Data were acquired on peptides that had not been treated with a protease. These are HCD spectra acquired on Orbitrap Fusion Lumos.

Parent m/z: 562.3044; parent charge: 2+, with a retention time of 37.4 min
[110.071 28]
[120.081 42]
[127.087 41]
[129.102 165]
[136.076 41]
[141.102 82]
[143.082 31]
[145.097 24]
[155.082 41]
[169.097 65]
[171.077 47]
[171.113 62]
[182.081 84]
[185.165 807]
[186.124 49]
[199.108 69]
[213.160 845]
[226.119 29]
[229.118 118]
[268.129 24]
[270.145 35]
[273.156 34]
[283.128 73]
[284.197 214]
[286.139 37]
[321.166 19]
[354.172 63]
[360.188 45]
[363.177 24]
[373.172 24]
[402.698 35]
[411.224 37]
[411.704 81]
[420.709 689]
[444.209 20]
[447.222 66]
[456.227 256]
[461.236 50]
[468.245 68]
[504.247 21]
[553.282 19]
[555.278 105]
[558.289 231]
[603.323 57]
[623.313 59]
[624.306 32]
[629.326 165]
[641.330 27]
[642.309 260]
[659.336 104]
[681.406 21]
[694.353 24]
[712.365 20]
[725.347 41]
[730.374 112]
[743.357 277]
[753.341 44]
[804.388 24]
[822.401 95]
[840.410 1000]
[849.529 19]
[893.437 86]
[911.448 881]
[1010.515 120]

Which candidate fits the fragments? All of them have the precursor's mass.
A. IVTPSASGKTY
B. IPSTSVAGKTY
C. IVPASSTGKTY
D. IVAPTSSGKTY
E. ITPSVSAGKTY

D = IVAPTSSGKTY. b and y ions matched in the spectrum: 9 for A, 6 for B, 9 for C, 14 for D and 6 for E.

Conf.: high, 99%
Explained peaks: {"840.410": "y8", "911.448": "y9", "213.160": "b2", "185.165": "a2", "420.709": "y8++", "743.357": "y7", "642.309": "y6", "456.227": "y9++", "558.289": "PTSSGK internal", "284.197": "b3", "1010.515": "y10", "555.278": "y5", "822.401": "y8-H2O", "893.437": "y9-H2O", "182.081": "y1", "141.102": "AP-CO internal", "411.704": "y8-H2O++", "283.128": "y2", "199.108": "PT internal", "468.245": "y4", "447.222": "y9-H2O++", "169.097": "AP internal", "171.113": "VA internal", "186.124": "GK internal", "360.188": "SSGK internal", "725.347": "y7-H2O", "136.076": "imm Y", "286.139": "PTS internal", "411.224": "y3", "270.145": "APT internal", "273.156": "SGK internal", "268.129": "PTS-H2O internal", "373.172": "PTSS internal", "363.177": "y7-H2O++"}